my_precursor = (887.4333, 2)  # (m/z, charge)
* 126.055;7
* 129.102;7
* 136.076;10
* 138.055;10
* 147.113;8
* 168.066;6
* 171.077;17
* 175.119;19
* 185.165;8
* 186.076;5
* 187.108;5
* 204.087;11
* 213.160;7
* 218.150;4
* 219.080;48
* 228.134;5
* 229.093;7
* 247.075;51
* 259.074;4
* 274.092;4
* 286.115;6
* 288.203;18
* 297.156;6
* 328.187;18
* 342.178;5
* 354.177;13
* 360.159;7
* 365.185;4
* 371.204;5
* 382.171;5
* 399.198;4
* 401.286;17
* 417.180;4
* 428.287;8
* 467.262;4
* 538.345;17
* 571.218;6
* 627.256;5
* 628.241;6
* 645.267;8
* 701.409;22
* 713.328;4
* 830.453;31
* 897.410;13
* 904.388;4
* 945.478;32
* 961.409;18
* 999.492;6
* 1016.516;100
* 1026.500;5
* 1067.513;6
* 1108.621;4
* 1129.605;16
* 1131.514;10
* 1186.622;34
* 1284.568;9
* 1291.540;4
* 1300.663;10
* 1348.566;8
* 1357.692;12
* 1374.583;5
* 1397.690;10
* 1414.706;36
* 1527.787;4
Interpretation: DMLGGNGIADEYHIIR
Assignment confidence: 0.99
Modifications: none | Formula: C76H120N22O25S | Backbone bonds with an ion: 14 of 15 | Source protein: Glutaryl-CoA dehydrogenase, mitochondrial (LOC127355965, A0A8C4NQ09) | Residues: 389-404 | Protein's organism: Dicentrarchus labrax | Measured neutral mass: 1772.852 Da
Peak annotations: {"immonium Y": 136.076, "y1": 175.119, "a2": 219.080, "internal LGG": 228.134, "internal GGN": 229.093, "b2": 247.075, "internal GGNG": 286.115, "y2": 288.203, "internal LGGN": 342.178, "b3": 360.159, "y3": 401.286, "b4": 417.180, "y4": 538.345, "b6-NH3": 571.218, "b7-H2O": 627.256, "b7-NH3": 628.241, "b7": 645.267, "y5": 701.409, "y6": 830.453, "y7": 945.478, "y8-NH3": 999.492, "y8": 1016.516, "y9": 1129.605, "y10": 1186.622, "y11": 1300.663, "y12": 1357.692, "y13-NH3": 1397.690, "y13": 1414.706, "y14": 1527.787}

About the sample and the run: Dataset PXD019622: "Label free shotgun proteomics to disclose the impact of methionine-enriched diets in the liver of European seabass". The biological material was derived from Dicentrarchus labrax. Proteolysis: trypsin. Spectra were acquired on Q Exactive.